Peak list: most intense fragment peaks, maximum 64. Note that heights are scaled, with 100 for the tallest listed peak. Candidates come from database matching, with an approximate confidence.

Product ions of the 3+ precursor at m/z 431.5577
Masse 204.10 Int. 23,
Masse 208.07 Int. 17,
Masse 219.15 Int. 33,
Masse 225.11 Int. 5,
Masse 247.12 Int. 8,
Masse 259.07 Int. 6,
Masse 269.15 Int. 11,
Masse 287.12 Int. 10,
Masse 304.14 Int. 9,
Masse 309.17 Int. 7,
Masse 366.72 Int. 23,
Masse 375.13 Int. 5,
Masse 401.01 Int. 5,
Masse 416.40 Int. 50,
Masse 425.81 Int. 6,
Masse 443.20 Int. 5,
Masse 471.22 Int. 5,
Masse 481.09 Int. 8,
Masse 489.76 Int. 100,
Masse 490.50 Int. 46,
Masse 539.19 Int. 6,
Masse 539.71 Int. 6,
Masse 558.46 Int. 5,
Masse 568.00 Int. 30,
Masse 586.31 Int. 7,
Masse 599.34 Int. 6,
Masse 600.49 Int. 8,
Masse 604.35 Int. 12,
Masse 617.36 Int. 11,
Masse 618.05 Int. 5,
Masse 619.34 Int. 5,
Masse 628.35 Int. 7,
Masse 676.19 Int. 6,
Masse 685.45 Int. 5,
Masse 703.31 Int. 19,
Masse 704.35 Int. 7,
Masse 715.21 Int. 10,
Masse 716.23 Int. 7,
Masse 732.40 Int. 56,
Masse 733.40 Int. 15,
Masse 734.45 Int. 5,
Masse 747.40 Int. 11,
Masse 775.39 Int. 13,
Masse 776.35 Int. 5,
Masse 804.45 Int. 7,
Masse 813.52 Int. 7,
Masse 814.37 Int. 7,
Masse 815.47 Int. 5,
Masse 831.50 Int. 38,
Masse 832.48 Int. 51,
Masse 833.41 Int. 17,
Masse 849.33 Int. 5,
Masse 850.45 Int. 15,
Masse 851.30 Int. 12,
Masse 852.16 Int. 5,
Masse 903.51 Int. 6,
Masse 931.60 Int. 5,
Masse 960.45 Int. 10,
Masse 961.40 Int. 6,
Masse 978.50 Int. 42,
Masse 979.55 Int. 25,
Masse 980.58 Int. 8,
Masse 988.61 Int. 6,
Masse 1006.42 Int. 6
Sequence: GTGVFVDREGAGK, 0.99
PTMs: none
Elemental formula: C55H89N17O19
Calculated monoisotopic mass: 1291.6521 Da
Mass error: -0.6 ppm
Intensity explained: 54%
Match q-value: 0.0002
Neutral mass: 1291.651 Da
Termini: one end was not made by the enzyme
Stretches of unproven order: G1-T2, G3-V4, E9-A11, G12-K13
Peaks accounted for:
Masse 204.10 Int. 23 y2,
Masse 208.07 Int. 17 unassigned,
Masse 219.15 Int. 33 unassigned,
Masse 225.11 Int. 5 unassigned,
Masse 247.12 Int. 8 unassigned,
Masse 259.07 Int. 6 unassigned,
Masse 269.15 Int. 11 unassigned,
Masse 287.12 Int. 10 unassigned,
Masse 304.14 Int. 9 unassigned,
Masse 309.17 Int. 7 y6++,
Masse 366.72 Int. 23 y7++,
Masse 375.13 Int. 5 unassigned,
Masse 401.01 Int. 5 unassigned,
Masse 416.40 Int. 50 y8++,
Masse 425.81 Int. 6 unassigned,
Masse 443.20 Int. 5 y5-H2O,
Masse 471.22 Int. 5 unassigned,
Masse 481.09 Int. 8 unassigned,
Masse 489.76 Int. 100 y9++,
Masse 490.50 Int. 46 unassigned,
Masse 539.19 Int. 6 unassigned,
Masse 539.71 Int. 6 unassigned,
Masse 558.46 Int. 5 unassigned,
Masse 568.00 Int. 30 y11++,
Masse 586.31 Int. 7 unassigned,
Masse 599.34 Int. 6 y6-H2O,
Masse 600.49 Int. 8 unassigned,
Masse 604.35 Int. 12 unassigned,
Masse 617.36 Int. 11 y6,
Masse 618.05 Int. 5 unassigned,
Masse 619.34 Int. 5 unassigned,
Masse 628.35 Int. 7 unassigned,
Masse 676.19 Int. 6 unassigned,
Masse 685.45 Int. 5 unassigned,
Masse 703.31 Int. 19 unassigned,
Masse 704.35 Int. 7 unassigned,
Masse 715.21 Int. 10 unassigned,
Masse 716.23 Int. 7 unassigned,
Masse 732.40 Int. 56 y7,
Masse 733.40 Int. 15 y7 isotope,
Masse 734.45 Int. 5 unassigned,
Masse 747.40 Int. 11 unassigned,
Masse 775.39 Int. 13 unassigned,
Masse 776.35 Int. 5 unassigned,
Masse 804.45 Int. 7 unassigned,
Masse 813.52 Int. 7 unassigned,
Masse 814.37 Int. 7 unassigned,
Masse 815.47 Int. 5 unassigned,
Masse 831.50 Int. 38 y8,
Masse 832.48 Int. 51 b8,
Masse 833.41 Int. 17 b8 isotope,
Masse 849.33 Int. 5 unassigned,
Masse 850.45 Int. 15 unassigned,
Masse 851.30 Int. 12 unassigned,
Masse 852.16 Int. 5 unassigned,
Masse 903.51 Int. 6 unassigned,
Masse 931.60 Int. 5 unassigned,
Masse 960.45 Int. 10 unassigned,
Masse 961.40 Int. 6 unassigned,
Masse 978.50 Int. 42 y9,
Masse 979.55 Int. 25 y9 isotope,
Masse 980.58 Int. 8 unassigned,
Masse 988.61 Int. 6 unassigned,
Masse 1006.42 Int. 6 unassigned

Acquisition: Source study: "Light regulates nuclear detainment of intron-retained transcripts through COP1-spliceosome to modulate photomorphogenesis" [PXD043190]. Sampled organism(s): Arabidopsis thaliana. Recorded for this sample: genotype: DCS6 overexpression (YFP tag); treatment: immunoprecipitation bait DCS6 (YFP tag). Digestion protease: trypsin. Acquisition: HCD on Orbitrap Fusion. Low-resolution MS/MS; allow 0.5 m/z on fragment masses.